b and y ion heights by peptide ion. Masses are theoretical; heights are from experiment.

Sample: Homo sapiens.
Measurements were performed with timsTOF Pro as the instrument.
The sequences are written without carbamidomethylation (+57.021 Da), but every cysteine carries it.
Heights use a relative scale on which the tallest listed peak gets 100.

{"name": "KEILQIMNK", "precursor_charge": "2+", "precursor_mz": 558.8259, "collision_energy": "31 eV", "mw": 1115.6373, "mz": [258.1448,371.2289,392.1962,484.3130,505.2803,612.3715,633.3389,725.4556,746.4229,856.4961,859.5070,988.5496], "intensity": [30,100,57,26,51,45,39,52,31,48,14,25], "ann": ["b2","b3","y3","b4","y4","b5","y5","b6","y6","b7","y7","y8"]}

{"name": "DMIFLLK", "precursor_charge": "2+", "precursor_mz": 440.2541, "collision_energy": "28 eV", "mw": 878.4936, "mz": [247.0747,260.1969,360.1588,373.2809,507.2272,520.3494,633.4334,764.4739], "intensity": [60,85,24,90,63,100,55,55], "ann": ["b2","y2","b3","y3","b4","y4","y5","y6"]}

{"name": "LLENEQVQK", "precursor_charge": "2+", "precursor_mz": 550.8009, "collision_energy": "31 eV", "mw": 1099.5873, "mz": [356.2180,374.2398,502.2984,631.3409,745.3839,874.4265,987.5106], "intensity": [49,62,41,40,53,100,22], "ann": ["b3","y3","y4","y5","y6","y7","y8"]}

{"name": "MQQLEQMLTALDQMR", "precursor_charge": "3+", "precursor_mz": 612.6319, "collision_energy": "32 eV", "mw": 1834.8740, "mz": [501.2490,549.2449,662.3290,733.3661,758.3502,834.4138,889.3906,947.4979,1078.5383], "intensity": [63,65,44,49,100,91,20,7,19], "ann": ["b4","y4","y5","y6","b6","y7","b7","y8","y9"]}

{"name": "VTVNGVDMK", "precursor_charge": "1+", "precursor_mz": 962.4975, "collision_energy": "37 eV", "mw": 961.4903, "mz": [393.1802,549.2701,570.3246,685.3515,863.4291], "intensity": [89,70,68,100,23], "ann": ["y3","y5","b6","b7","y8"]}

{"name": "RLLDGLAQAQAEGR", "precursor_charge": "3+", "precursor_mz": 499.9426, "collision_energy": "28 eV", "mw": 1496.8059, "mz": [232.1404,383.2765,432.2201,498.3035,555.3250,560.2787,631.3158,668.4090,739.4461,759.3744,830.4115,867.5047], "intensity": [52,32,41,33,37,24,42,37,100,34,30,38], "ann": ["y2","b3","y4","b4","b5","y5","y6","b6","b7","y7","y8","b8"]}

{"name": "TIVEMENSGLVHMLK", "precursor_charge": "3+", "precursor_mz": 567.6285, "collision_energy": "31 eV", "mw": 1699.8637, "mz": [215.1390,391.2374,499.7762,528.2963,627.3647,629.8177,694.3391,740.4487,743.8733,797.4702,800.4153,884.5023,961.4295,998.5452,1127.5878,1258.6283], "intensity": [78,77,40,100,45,90,33,60,61,60,79,63,78,48,64,56], "ann": ["b2","y3","y9(2+)","y4","y5","y11(2+)","y12(2+)","y6","y13(2+)","y7","y14(2+)","y8","b9","y9","y10","y11"]}

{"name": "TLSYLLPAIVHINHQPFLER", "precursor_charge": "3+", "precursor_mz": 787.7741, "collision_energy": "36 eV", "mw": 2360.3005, "mz": [215.1390,302.1711,304.1616,578.3184,661.3668,691.4025,695.3729,835.9599,892.5020,926.4843,949.0439,1030.5757,1040.5272,1074.0917,1153.6113,1389.7386,1670.9125], "intensity": [94,61,57,100,5,23,30,59,40,40,64,68,33,74,47,20,26], "ann": ["b2","b3","y2","b5","y5","b6","y11(2+)","y14(2+)","y15(2+)","y7","y16(2+)","y17(2+)","y8","y18(2+)","y9","y11","y14"]}

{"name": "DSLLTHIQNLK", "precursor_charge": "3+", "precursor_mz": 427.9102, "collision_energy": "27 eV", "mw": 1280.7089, "mz": [374.2398,376.7243,427.2481,483.7902,502.2984,540.3322,615.3824,752.4413,853.4890,908.4836,966.5731], "intensity": [56,58,53,100,98,43,69,28,29,45,30], "ann": ["y3","y6(2+)","y7(2+)","y8(2+)","y4","y9(2+)","y5","y6","y7","b8","y8"]}

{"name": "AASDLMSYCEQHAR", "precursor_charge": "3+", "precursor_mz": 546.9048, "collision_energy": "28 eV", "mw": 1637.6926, "mz": [345.1405,482.2087,511.2736,525.7247,591.2449,640.3162,647.7870,676.2971,748.8165,784.3350,800.3468,963.4102,1050.4421,1181.4827], "intensity": [38,54,47,99,48,48,100,40,62,78,62,14,43,53], "ann": ["b4","y7(2+)","y4","y8(2+)","y9(2+)","y5","y10(2+)","b7","y12(2+)","y13(2+)","y6","y7","y8","y9"]}